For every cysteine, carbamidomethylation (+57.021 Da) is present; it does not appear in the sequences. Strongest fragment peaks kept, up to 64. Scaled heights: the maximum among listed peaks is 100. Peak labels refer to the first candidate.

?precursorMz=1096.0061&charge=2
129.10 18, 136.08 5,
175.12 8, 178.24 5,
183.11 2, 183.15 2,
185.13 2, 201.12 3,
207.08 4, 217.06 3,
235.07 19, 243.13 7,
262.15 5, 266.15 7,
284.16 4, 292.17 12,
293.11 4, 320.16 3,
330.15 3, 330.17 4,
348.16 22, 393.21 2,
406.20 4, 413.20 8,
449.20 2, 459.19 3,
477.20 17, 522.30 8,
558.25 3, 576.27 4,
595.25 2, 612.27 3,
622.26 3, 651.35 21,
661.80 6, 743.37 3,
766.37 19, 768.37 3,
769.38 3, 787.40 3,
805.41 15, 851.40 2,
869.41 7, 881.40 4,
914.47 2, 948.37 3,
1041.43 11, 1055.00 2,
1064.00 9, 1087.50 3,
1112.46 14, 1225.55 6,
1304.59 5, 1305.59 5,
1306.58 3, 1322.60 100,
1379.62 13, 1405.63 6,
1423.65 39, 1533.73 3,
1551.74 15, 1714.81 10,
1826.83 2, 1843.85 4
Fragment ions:
| m/z | ion |
|---|---|
| 175.12 | y1 |
| 262.15 | y2 |
| 522.30 | y4 |
| 651.35 | y5 |
| 766.37 | y6 |
| 881.40 | y7 |
| 1041.43 | y8 |
| 1112.46 | y9 |
| 1225.55 | y10 |
| 1322.60 | y11 |
| 661.80 | y11^2+ |
| 1423.65 | y12 |
| 1551.74 | y13 |
| 1714.81 | y14 |
| 1843.85 | y15 |
| 235.07 | b2 |
| 348.16 | b3 |
| 477.20 | b4 |
| 869.41 | b7 |
| 1304.59 | y11-H2O |
| 1405.63 | y12-H2O |
| 1533.73 | y13-H2O |
| 1826.83 | y15-NH3 |
| 217.06 | b2-H2O |
| 284.16 | b3-CH4SO |
| 330.15 | b3-H2O |
| 413.20 | b4-CH4SO |
| 459.19 | b4-H2O |
| 576.27 | b5-CH4SO |
| 622.26 | b5-H2O |
| 805.41 | b7-CH4SO |
| 851.40 | b7-H2O |
| 207.08 | a2 |
| 320.16 | a3 |
| 449.20 | a4 |
| 1064.00 | parent-CH4SO^2+ |
| 183.11 | internal SL-H2O |
| 185.13 | internal LA |
| 201.12 | internal SL |
| 243.13 | internal LE |
| 292.17 | internal YK |
| 293.11 | internal EY |
| 330.17 | internal SLE |
| 393.21 | internal YKT |
| 406.20 | internal LEY |
| 136.08 | immonium Y |
| 1305.59 | y11-H2O isotope |
Proposed peptide: M[+15.9949]SLEYKTPLACDDEFISR (prob. 99%)
PTMs: oxidation on M1
Molecular formula: C94H147N23O33S2
Error: +0.2 ppm
Cleavages seen: 15 of 17
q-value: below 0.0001
Observed mass: 2189.998 Da
Stretches of unproven order: M1-S2, F15-I16

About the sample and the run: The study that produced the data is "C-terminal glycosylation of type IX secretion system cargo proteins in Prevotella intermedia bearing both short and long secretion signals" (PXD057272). Taxon: Prevotella intermedia ATCC 25611 = DSM 20706. Conditions of this sample: strain: ATCC 25611; medium: brain-heart infusion and tryptic soy broth with hemin, vitamin K and cysteine; time: 24 h growth. Cleaved with trypsin. Recorded on Orbitrap Fusion Lumos.